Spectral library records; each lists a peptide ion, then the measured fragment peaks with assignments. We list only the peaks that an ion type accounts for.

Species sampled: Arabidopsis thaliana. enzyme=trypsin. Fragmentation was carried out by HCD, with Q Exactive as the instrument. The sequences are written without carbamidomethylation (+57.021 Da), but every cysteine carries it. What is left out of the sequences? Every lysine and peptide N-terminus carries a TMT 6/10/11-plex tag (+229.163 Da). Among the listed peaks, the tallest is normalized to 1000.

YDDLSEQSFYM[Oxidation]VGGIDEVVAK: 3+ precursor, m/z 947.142
120.080 = 869 (imm F)
136.075 = 601 (imm Y)
230.170 = 442 (intact tag)
245.078 = 127 (int. DE)
311.105 = 224 (int. YM[Oxidation])
344.146 = 143 (int. DDL)
376.273 = 799 (y1)
447.312 = 1000 (y2)
546.378 = 868 (y3)
623.289 = 362 (b3)
645.450 = 371 (y4)
646.463 = 131 (y4 13C)
736.373 = 430 (b4)
774.489 = 298 (y5)
823.404 = 427 (b5)
889.516 = 541 (y6)
924.446 = 138 (a6)
952.446 = 349 (b6)
1059.622 = 243 (y8)
1080.507 = 297 (b7)
1116.649 = 427 (y9)
1149.519 = 646 (b8-18)
1167.539 = 411 (b8)
1215.704 = 198 (y10)
1296.589 = 169 (b9-18)
1314.598 = 379 (b9)
Confidence in the match: 0.99

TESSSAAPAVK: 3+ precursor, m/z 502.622
141.101 = 425 (int. AP-28)
169.096 = 494 (int. AP)
230.169 = 417 (intact tag)
240.134 = 26 (int. AAP)
268.165 = 43 (int. PAV)
303.223 = 29 (a1)
322.219 = 422 (y4^2+)
331.217 = 69 (b1)
376.274 = 832 (y1)
460.258 = 202 (b2)
475.342 = 823 (y2)
529.281 = 53 (b3-18)
546.378 = 795 (y3)
547.290 = 166 (b3)
606.328 = 57 (a4)
616.310 = 167 (b4-18)
634.320 = 219 (b4)
643.430 = 1000 (y4)
693.357 = 189 (a5)
703.343 = 667 (b5-18)
714.467 = 29 (y5)
721.353 = 784 (b5)
764.394 = 248 (a6)
774.379 = 158 (b6-18)
792.389 = 761 (b6)
863.427 = 305 (b7)
Confidence in the match: 0.99